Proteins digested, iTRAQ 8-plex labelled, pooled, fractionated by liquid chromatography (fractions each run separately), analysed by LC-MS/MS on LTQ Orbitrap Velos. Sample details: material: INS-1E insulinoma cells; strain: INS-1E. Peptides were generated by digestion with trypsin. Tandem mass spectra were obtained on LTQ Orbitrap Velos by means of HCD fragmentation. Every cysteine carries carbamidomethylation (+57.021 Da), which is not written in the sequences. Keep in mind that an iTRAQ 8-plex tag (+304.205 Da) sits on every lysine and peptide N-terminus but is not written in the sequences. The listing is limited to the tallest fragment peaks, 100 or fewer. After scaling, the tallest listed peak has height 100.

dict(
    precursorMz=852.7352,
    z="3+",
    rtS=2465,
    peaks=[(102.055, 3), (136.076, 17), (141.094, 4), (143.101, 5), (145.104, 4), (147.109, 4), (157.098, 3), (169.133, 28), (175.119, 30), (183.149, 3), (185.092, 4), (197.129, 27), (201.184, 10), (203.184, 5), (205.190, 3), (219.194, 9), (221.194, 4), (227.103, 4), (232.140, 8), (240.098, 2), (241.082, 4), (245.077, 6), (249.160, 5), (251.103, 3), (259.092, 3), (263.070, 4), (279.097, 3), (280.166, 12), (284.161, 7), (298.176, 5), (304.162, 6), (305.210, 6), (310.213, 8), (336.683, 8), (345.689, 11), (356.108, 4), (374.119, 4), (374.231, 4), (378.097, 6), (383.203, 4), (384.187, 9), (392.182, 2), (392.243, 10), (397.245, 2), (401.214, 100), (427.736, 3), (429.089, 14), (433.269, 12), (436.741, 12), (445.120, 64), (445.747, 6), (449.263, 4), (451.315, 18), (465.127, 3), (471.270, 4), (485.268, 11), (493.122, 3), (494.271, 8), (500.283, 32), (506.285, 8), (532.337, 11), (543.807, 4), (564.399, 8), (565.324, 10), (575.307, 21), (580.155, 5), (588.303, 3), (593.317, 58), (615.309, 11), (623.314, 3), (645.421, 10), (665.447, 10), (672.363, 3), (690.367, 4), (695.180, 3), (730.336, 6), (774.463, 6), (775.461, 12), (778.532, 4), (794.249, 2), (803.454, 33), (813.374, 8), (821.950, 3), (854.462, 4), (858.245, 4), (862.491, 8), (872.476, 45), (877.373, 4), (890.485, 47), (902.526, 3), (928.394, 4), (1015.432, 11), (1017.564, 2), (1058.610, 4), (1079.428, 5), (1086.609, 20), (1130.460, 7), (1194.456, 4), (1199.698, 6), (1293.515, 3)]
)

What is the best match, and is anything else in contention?
1. SGGSPLSPVIYDSDM(ox)DDVPER (confidence 90%)

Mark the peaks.
175.119,y1 +R
304.162,y2 +E
401.214,y3 +P
500.283,y4 +V
615.309,y5 +D
730.336,y6 +D
877.373,y7 +M(ox)
1079.428,y9 +SD
1194.456,y10 +D
392.243,b1 +S
449.263,b2 +G
506.285,b3 +G
593.317,b4 +S
690.367,b5 +P
803.454,b6 +L
890.485,b7 +S
1086.609,b9 +PV
1199.698,b10 +I
383.203,y3-H2O
384.187,y3-NH3
813.374,y7-CH4SO
928.394,y8-CH4SO
1015.432,y9-CH4SO
1130.460,y10-CH4SO
1293.515,y11-CH4SO
575.307,b4-H2O
672.363,b5-H2O
872.476,b7-H2O
565.324,a4
775.461,a6
862.491,a7
1058.610,a9
157.098,SP-CO internal
169.133,PV-CO internal
185.092,SP internal
197.129,PV internal
227.103,PE internal
251.103,YD-CO internal
263.070,DM(ox) internal
279.097,YD internal
280.166,SPL-H2O internal
284.161,SPV internal
298.176,SPL internal
310.213,PVI internal
378.097,DM(ox)D internal
392.182,IYD internal
397.245,LSPV internal
465.127,DSDM(ox) internal
493.122,DM(ox)DD internal
588.303,PVIYD internal
102.055,imm(E)
136.076,imm(Y)
305.210,tag ion

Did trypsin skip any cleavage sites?
None were missed.